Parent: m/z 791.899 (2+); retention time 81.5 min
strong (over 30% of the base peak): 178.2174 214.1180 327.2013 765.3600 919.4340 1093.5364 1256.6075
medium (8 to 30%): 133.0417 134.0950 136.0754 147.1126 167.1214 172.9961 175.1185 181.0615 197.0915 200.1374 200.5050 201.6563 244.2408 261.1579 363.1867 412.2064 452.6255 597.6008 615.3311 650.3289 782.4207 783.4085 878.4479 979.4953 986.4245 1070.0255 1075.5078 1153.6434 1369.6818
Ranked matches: {"VNLYNTLDSSITDK": "high"}
Chemical formula: C68H111N17O26
Calculated mass: 1581.7886 Da
Protein match: Bridge-like lipid transfer protein family member 1 (BLTP1, Q2LD37)
Location: 4530-4543
Organism: Homo sapiens
Neutral mass: 1581.783 Da
Residues the ladder does not order: V1-N2, S9-I11, T12-D13
Fragment matches: 214.12 = b2, 1093.54 = y10, 1256.61 = y11, 327.20 = b3, 765.36 = y7, 363.19 = y3, 979.50 = y9, 1369.68 = y12, 197.09 = b2-NH3, 136.08 = immonium Y, 147.11 = y1, 878.45 = y8, 650.33 = y6

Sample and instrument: Sample species: Homo sapiens. Experimental condition: material: retinal pigment epithelium, organelle-enriched fraction; clinical group: early AMD (Minnesota Grading System stage 2). Digestion protease: trypsin. For these measurements the instrument was Orbitrap Fusion Lumos.